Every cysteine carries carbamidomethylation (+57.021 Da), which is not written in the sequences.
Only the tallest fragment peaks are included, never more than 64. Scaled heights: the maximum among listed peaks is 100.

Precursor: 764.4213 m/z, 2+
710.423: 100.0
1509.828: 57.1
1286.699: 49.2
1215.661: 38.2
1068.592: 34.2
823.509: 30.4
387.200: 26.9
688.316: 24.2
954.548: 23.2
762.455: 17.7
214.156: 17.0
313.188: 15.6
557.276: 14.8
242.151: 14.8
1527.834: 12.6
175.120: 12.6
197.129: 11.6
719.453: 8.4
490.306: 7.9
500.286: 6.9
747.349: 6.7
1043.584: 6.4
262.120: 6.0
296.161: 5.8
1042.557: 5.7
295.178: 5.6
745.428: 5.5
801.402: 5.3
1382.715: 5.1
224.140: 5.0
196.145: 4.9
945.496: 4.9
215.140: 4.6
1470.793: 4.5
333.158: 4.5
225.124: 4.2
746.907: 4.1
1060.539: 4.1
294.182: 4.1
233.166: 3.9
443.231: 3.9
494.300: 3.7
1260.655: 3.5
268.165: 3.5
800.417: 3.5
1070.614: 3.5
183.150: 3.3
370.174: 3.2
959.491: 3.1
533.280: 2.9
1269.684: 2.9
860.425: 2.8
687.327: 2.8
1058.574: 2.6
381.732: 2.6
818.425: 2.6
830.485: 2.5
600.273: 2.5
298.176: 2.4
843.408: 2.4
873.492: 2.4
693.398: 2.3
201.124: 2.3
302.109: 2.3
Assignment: QLAFNMLPLLPDR
Certainty: 99%
PTMs: none | Chemical formula: C70H114N18O18S | Theoretical neutral mass: 1526.8279 Da | Precursor error: +0.1 ppm | Backbone bonds with an ion: 9 of 12
Annotation: y1 (175.120), a2 (214.156), b2-18 (224.140), b2-17 (225.124), b2 (242.151), internal FN (262.120), b3-18 (295.178), b3-17 (296.161), b3 (313.188), internal AFN (333.158), y3-17 (370.174), y3 (387.200), b4-17 (443.231), y4 (500.286), b5-17 (557.276), b6-18 (687.327), b6-17 (688.316), y6-17 (693.398), y6 (710.423), b7-18 (800.417), b7-17 (801.402), b7 (818.425), y7 (823.509), y8 (954.548), y9 (1068.592), y10 (1215.661), y11 (1286.699), prec (1527.834)

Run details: The biological material was derived from Enterobacter cloacae. Conditions of this sample: strain: ATCC 23355; material: cell lysate; extract: streptavidin enrichment of click-labelled proteins. Enzymatic digestion was performed using trypsin. The experiment used Q Exactive Plus as its mass spectrometer. Multiply charged fragments may be listed at their singly charged m/z, since the data were charge-deconvoluted.